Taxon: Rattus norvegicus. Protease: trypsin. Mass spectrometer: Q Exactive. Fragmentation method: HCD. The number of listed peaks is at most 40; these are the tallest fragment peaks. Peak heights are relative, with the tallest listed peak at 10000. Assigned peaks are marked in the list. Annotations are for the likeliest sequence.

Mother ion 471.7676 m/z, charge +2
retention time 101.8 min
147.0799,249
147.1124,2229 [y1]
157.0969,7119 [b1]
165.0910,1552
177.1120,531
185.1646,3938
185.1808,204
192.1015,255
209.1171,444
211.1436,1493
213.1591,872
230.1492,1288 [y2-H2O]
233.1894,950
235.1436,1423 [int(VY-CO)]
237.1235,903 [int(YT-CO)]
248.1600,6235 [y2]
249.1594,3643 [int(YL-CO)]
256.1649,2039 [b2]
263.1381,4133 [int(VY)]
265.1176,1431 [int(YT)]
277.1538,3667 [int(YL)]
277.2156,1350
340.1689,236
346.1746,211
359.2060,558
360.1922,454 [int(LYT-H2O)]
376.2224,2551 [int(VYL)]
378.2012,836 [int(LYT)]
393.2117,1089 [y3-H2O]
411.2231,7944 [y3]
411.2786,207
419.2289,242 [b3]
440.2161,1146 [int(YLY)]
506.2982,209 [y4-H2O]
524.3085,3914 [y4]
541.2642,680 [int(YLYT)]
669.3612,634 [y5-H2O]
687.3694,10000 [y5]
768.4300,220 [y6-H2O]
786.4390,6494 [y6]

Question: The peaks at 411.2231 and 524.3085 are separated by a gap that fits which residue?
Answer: Subtraction gives 113.0854, which matches the residue mass of leucine or isoleucine (L/I) (113.0841).

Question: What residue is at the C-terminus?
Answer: It is lysine (K).

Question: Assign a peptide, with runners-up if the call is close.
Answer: [+43.0058]-IVYLYTK
Confidence: probable
Other candidates: none

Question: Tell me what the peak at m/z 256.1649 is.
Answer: m/z 256.1649, ion b2, the first 2 residues (IV), charge 1+.